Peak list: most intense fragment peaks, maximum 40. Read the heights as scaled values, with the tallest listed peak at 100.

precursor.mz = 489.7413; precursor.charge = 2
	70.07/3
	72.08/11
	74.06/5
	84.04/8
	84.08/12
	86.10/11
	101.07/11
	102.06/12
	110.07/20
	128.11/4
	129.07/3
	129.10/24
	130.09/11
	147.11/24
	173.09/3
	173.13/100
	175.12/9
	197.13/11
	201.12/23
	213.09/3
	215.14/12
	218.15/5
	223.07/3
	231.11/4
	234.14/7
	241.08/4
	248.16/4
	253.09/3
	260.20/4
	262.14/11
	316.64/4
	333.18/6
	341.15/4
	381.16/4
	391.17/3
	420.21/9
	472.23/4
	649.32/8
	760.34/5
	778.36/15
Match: TVEGTASADK (99%)
Modified residues: none; Formula: C39H67N11O18; Calculated mass: 977.4666 Da; Error: +1.5 ppm; Share of listed intensity explained: 67%; Bonds covered: 6 of 9; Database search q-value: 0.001; Order not shown by the fragments: T1-V2, G4-A6
Fragment matches:
* 173.13 = a2
* 129.10 = y1-H2O
* 147.11 = y1
* 201.12 = b2
* 778.36 = y8
* 102.06 = imm(E)
* 84.08 = imm(K-NH3)
* 72.08 = imm(V)
* 130.09 = y1-NH3
* 262.14 = y2
* 420.21 = y4
* 649.32 = y7
* 84.04 = imm(E-H2O)
* 333.18 = y3
* 74.06 = a1
* 760.34 = y8-H2O
* 173.09 = int TA

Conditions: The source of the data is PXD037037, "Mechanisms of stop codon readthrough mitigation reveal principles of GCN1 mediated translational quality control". Organisms in this study: Caenorhabditis elegans and Homo sapiens. Digestion protease: trypsin. Run on Q Exactive HF, fragmented with HCD.